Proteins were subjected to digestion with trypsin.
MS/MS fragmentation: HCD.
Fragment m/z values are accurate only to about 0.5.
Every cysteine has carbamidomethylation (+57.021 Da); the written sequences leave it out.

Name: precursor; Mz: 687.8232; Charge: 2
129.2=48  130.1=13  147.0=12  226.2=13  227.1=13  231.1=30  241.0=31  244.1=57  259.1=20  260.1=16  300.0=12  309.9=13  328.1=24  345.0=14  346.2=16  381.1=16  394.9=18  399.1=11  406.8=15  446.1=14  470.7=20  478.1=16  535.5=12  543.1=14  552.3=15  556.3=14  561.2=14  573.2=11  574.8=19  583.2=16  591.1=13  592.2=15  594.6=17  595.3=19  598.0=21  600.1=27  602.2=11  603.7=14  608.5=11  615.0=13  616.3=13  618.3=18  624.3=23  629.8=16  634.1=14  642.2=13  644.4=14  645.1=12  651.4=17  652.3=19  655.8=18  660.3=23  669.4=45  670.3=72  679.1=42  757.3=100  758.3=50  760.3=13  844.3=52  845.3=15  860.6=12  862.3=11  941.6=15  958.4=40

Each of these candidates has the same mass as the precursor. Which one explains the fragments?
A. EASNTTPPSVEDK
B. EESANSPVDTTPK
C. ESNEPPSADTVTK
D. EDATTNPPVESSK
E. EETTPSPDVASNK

Candidate B, EESANSPVDTTPK. A count of matched b and y ions gives 1 for A, 12 for B, 2 for C, 2 for D and 3 for E.

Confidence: firm
Peaks accounted for: y1 (147.0) | y2-NH3 (227.1) | a2 (231.1) | b2-H2O (241.0) | y2 (244.1) | b2 (259.1) | y3-NH3 or b3-H2O (328.1) | y3 (345.0) | b3 (346.2) | b4-H2O (399.1) | y4 (446.1) | y5 (561.2) | b6-H2O (600.1) | b6 (618.3) | y6 (660.3) | precursor-H2O++ (679.1) | y7 (757.3) | y7 13C (758.3) | y8 (844.3) | y8 13C (845.3) | y9 (958.4)